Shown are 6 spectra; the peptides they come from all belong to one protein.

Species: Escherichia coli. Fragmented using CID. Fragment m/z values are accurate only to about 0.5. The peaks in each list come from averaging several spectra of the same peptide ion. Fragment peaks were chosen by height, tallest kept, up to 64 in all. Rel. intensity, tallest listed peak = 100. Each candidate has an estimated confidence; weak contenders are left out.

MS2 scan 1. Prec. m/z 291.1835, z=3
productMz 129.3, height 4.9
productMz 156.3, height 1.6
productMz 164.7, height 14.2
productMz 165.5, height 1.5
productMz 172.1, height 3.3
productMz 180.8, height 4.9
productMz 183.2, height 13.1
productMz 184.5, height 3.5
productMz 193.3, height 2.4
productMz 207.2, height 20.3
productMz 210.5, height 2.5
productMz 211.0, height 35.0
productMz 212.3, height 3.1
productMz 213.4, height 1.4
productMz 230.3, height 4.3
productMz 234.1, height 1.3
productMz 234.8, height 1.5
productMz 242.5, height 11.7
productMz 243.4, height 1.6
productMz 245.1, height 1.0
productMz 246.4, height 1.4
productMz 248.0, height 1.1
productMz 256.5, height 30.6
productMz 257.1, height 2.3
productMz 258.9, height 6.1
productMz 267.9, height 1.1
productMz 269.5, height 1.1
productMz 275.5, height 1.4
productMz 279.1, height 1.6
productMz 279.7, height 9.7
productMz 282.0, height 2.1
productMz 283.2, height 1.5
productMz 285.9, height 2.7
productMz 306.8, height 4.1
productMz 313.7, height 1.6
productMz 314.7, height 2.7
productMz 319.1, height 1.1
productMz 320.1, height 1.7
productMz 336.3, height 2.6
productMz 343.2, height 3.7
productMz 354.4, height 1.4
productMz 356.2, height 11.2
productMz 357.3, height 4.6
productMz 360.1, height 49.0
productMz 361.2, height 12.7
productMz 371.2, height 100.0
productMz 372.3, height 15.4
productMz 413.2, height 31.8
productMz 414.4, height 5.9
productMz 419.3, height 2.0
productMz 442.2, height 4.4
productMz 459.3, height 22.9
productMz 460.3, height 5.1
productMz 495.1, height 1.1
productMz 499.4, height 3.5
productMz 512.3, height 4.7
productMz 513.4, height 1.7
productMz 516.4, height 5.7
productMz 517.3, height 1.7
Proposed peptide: KNIGVNVK
Estimated probability: 0.99
Explained peaks: 207.2 = b4^2+, 230.3 = y4^2+, 256.5 = b5^2+, 343.2 = y3-NH3, 356.2 = b3, 360.1 = y3, 361.2 = y3 isotope, 413.2 = b4, 414.4 = b4 isotope, 459.3 = y4, 460.3 = y4 isotope, 512.3 = b5, 513.4 = b5 isotope, 516.4 = y5, 517.3 = y5 isotope

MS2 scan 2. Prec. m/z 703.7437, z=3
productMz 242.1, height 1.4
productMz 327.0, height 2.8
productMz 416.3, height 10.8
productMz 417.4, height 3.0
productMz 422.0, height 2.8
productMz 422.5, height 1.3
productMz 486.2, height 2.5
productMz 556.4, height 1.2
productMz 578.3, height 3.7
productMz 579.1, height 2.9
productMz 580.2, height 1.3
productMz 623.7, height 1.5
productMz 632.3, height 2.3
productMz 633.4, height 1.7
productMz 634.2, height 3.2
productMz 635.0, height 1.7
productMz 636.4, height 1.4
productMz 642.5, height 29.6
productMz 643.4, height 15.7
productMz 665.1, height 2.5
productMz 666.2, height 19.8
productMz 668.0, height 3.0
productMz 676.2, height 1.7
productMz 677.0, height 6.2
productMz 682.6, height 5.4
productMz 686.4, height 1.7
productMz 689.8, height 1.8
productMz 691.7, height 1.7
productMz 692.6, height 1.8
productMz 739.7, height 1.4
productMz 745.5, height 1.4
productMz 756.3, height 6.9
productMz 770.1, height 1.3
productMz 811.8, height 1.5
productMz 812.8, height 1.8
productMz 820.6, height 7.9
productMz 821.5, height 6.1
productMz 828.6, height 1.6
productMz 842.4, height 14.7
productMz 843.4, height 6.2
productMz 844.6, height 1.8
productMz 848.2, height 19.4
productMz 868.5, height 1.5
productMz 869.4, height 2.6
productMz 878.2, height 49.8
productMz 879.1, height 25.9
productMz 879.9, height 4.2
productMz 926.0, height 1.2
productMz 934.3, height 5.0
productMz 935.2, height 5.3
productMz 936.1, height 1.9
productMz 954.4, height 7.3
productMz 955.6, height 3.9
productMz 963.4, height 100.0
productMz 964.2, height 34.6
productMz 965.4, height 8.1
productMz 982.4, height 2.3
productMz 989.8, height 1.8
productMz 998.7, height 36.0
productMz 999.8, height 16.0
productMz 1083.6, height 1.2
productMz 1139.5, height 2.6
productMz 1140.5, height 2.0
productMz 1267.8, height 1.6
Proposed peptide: IAGIDEILEGKKPITDLGVK
Estimated probability: 0.99
Explained peaks: 416.3 = y4, 417.4 = y4 isotope, 578.3 = y11^2+, 632.3 = y6, 642.5 = y18^3+, 666.2 = y19^3+, 820.6 = y15^2+, 842.4 = y8, 843.4 = y8 isotope, 878.2 = y16^2+, 954.4 = b9, 955.6 = b9 isotope, 963.4 = y18^2+, 998.7 = y19^2+, 1139.5 = b11, 1140.5 = b11 isotope

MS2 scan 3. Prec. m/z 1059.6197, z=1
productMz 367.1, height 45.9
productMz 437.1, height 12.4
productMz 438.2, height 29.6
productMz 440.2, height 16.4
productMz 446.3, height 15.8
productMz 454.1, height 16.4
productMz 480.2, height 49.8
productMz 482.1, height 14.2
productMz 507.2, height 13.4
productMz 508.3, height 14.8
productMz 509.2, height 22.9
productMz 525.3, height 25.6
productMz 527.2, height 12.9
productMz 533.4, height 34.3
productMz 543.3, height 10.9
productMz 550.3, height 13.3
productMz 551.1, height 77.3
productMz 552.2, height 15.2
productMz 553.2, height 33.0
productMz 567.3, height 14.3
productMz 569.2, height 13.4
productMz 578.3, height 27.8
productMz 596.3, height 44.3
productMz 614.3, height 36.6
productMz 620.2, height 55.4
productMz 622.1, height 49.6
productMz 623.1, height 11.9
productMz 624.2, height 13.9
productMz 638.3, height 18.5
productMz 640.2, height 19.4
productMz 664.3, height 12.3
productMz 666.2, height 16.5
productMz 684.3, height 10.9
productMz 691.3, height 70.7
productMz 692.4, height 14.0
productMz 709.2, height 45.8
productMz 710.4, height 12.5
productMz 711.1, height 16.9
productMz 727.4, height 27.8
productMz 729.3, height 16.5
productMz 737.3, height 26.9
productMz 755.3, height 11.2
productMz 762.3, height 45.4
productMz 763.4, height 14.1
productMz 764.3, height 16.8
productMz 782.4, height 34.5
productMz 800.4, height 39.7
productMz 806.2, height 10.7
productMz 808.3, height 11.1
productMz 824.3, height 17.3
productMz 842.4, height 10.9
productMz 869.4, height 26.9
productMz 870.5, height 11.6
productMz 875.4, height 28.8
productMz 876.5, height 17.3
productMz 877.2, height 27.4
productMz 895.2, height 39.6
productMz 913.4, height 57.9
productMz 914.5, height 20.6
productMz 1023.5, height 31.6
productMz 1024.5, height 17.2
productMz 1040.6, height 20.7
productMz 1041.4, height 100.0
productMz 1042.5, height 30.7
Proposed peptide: LAIAASSLWK
Estimated probability: 0.99
Explained peaks: 440.2 = b5, 509.2 = b6-H2O, 527.2 = b6, 596.3 = b7-H2O, 614.3 = b7, 620.2 = y5, 691.3 = y6, 692.4 = y6 isotope, 709.2 = b8-H2O, 727.4 = b8, 762.3 = y7, 763.4 = y7 isotope, 875.4 = y8, 876.5 = y8 isotope, 913.4 = b9, 914.5 = b9 isotope

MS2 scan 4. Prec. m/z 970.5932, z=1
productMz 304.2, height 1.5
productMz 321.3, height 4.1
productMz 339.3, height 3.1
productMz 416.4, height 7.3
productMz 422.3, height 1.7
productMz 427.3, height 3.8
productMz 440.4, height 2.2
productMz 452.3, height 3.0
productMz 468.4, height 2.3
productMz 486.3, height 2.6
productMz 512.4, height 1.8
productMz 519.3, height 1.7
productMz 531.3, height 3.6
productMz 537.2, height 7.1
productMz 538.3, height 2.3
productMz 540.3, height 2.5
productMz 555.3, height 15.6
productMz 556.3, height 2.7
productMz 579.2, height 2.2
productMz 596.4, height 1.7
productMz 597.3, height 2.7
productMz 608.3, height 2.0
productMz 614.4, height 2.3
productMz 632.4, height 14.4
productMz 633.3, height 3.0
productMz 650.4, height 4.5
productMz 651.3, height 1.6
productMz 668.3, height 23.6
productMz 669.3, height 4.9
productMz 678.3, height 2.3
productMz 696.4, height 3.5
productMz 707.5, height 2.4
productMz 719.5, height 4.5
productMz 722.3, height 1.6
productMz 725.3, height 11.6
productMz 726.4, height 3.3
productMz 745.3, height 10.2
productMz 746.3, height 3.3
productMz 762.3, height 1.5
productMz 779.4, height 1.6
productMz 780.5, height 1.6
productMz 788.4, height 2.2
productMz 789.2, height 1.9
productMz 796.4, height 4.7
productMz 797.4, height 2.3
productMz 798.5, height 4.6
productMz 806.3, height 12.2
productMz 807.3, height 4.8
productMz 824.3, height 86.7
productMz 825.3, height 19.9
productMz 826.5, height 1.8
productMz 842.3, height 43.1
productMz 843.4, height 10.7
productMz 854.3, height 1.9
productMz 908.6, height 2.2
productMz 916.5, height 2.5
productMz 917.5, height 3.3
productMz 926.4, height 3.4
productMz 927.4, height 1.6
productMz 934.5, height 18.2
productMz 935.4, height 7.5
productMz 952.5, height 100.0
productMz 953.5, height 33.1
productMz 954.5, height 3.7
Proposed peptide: KPITDLGVK
Estimated probability: 0.99
Explained peaks: 555.3 = b5, 556.3 = b5 isotope, 632.4 = y6, 633.3 = y6 isotope, 668.3 = b6, 669.3 = b6 isotope, 725.3 = b7, 726.4 = b7 isotope, 745.3 = y7, 746.3 = y7 isotope, 806.3 = b8-H2O, 807.3 = b8-H2O isotope, 824.3 = b8, 825.3 = b8 isotope, 842.3 = y8, 843.4 = y8 isotope, 952.5 = precursor-H2O

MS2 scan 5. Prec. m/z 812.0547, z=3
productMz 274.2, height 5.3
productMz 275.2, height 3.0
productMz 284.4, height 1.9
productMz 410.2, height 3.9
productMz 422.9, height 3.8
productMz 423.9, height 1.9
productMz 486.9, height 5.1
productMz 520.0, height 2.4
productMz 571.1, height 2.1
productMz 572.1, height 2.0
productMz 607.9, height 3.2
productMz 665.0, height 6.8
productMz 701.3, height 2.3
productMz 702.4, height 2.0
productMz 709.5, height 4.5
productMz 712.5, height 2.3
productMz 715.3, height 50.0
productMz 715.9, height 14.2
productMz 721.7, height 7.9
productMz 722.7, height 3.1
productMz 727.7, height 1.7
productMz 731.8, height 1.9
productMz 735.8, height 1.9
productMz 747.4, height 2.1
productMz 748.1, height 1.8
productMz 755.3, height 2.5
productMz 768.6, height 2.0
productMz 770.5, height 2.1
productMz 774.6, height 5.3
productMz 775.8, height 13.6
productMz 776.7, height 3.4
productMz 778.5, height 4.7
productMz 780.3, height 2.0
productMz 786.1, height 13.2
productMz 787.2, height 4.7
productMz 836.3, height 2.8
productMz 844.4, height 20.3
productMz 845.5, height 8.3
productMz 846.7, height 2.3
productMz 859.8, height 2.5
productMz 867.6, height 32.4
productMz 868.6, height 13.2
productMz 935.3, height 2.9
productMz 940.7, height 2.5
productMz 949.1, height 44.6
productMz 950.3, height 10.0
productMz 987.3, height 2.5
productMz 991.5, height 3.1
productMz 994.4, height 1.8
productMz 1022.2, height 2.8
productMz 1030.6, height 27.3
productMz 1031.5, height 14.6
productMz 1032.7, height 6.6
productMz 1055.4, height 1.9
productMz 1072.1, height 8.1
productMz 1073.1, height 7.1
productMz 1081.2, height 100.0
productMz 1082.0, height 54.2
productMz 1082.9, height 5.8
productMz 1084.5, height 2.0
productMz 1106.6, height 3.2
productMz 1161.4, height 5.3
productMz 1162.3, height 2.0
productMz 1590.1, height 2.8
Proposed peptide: LC[Carbamidomethyl]TYYYEINNQKPPFNDVR
Estimated probability: 0.99
Explained peaks: 422.9 = y7^2+, 486.9 = y8^2+, 607.9 = y10^2+, 665.0 = y11^2+, 701.3 = b5, 712.5 = y12-H2O^2+, 715.3 = y17-H2O^3+, 747.4 = y6, 774.6 = y18^3+, 786.1 = y13^2+, 844.4 = y7, 845.5 = y7 isotope, 867.6 = y14^2+, 949.1 = y15^2+, 1030.6 = y16^2+, 1072.1 = b17-H2O^2+ or y17-H2O^2+, 1081.2 = y17^2+ or b17^2+, 1106.6 = b8

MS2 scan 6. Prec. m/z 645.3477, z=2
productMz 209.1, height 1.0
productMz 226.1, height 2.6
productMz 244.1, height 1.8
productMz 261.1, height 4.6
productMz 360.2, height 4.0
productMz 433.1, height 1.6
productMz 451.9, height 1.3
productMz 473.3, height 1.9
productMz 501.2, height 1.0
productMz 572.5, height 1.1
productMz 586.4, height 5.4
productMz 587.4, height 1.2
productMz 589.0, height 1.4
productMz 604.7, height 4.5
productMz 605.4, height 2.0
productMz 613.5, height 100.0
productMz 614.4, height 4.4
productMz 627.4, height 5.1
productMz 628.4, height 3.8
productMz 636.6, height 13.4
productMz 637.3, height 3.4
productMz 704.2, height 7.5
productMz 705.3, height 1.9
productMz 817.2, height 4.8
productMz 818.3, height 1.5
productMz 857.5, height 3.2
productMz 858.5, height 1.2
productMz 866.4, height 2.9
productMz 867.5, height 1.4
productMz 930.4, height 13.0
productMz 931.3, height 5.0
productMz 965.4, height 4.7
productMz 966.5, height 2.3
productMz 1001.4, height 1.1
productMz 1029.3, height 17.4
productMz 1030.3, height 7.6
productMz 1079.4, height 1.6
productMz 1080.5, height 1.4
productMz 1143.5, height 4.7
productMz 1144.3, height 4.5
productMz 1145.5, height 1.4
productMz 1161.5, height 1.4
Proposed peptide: LGM[Oxidation]DRDIIVNK
Estimated probability: 0.99
Explained peaks: 261.1 = y2, 360.2 = y3, 433.1 = b4, 473.3 = y4, 586.4 = y5, 587.4 = y5 isotope, 636.6 = precursor-H2O^2+, 704.2 = b6, 705.3 = b6 isotope, 817.2 = b7, 818.3 = b7 isotope, 857.5 = y7, 858.5 = y7 isotope, 930.4 = b8, 931.3 = b8 isotope, 1029.3 = b9, 1030.3 = b9 isotope, 1143.5 = b10

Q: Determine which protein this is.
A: Periplasmic oligopeptide-binding protein OppA (oppA, P23843).

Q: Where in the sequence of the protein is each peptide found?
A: IAGIDEILEGKKPITDLGVK (144-163), KPITDLGVK (155-163), LCTYYYEINNQKPPFNDVR (296-314), LGMDRDIIVNK (321-331), LAIAASSLWK (400-409), KNIGVNVK (410-417).

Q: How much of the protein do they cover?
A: A total of 68 of 543 residues (13%).